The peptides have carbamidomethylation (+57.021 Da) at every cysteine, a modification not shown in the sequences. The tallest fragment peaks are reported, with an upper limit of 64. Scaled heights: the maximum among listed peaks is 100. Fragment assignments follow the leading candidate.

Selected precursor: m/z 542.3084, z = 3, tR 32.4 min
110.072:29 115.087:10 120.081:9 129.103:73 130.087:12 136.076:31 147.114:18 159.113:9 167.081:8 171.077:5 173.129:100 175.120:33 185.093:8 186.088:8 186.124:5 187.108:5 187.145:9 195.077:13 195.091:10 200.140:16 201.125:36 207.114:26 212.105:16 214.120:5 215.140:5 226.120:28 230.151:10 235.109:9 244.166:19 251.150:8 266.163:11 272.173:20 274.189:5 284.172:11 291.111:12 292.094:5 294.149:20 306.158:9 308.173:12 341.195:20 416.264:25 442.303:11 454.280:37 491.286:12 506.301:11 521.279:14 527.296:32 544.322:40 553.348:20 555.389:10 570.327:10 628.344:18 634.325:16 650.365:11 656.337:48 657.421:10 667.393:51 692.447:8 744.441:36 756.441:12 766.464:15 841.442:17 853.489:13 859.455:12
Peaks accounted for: y1 +K 147.11; y2 +H 284.17; y3 +G 341.20; y4 +L 454.28; y5 +V 553.35; y6 +N 667.39; y7 +V 766.46; y8 +S 853.49; b2 +SL 201.13; b9 859.46; y1-H2O 129.10; y1-NH3 130.09; y2-H2O 266.16; y6-NH3 650.37; b9-H2O 841.44; a2 173.13; a3 244.17; internal-LGH 308.17; imm H 110.07
Rank 1: SLAKPSTSSVNVLGHK, 99%
Modifications: none
Monoisotopic mass: 1623.8944 Da
Error: +5.5 ppm
Intensity explained: 44%
Backbone bonds with an ion: 9 of 15
From protein: A-kinase anchor protein 11 (AKAP11, Q9UKA4)
Protein's organism: Homo sapiens

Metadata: The biological material was derived from Homo sapiens. Protease used: trypsin. The technique used to fragment the peptides was HCD.